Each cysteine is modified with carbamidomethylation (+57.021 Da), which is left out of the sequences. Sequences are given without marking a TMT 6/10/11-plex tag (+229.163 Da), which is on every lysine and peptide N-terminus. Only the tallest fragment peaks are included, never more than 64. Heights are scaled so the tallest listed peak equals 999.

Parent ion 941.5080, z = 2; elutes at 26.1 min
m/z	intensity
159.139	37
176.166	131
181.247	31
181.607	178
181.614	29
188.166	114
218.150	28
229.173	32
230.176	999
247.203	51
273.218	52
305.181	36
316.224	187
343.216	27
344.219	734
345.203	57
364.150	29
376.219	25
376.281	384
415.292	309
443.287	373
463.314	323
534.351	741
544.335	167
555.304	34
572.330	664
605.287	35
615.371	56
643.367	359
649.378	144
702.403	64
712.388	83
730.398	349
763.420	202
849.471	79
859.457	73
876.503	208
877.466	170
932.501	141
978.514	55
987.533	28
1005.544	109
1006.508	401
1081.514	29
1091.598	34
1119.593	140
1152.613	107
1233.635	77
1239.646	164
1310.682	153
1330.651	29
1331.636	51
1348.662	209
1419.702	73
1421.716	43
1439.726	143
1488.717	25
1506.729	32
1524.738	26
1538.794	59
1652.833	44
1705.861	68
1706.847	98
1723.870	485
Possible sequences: {"NVEASFELNDASK": 0.99}
Formula: C76[13C]8H134N18[15N]2O28
Calculated monoisotopic mass: 1880.9886 Da
Precursor mass error: +6.8 ppm
From protein: Nucleotide-binding protein YajQ (yajQ, P0A8E9)
Location: 34-46
Order not shown by the fragments: none
Peak annotations:
316.224,a1
344.219,b1
364.150,SFE internal
376.281,y1
415.292,a2
443.287,b2
463.314,y2
534.351,y3
544.335,a3
555.304,b3-NH3
572.330,b3
615.371,a4
643.367,b4
649.378,y4
702.403,a5
712.388,b5-H2O
730.398,b5
763.420,y5
849.471,a6
859.457,b6-H2O
876.503,y6
877.466,b6
932.501,precursor-H2O^2+
978.514,a7
987.533,y7-H2O
1005.544,y7
1006.508,b7
1091.598,a8
1119.593,b8
1152.613,y8
1233.635,b9
1239.646,y9
1310.682,y10
1330.651,b10-H2O
1331.636,b10-NH3
1348.662,b10
1419.702,b11
1421.716,y11-H2O
1439.726,y11
1488.717,b12-H2O
1506.729,b12
1538.794,y12

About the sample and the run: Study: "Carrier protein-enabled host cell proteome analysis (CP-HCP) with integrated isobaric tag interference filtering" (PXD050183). Sample: Escherichia coli. Sample details: strain: DH5-alpha; material: cell lysate digest; medium: LB broth. Digestion was done with trypsin. For these measurements the instrument was Orbitrap Fusion and fragmentation was done by HCD.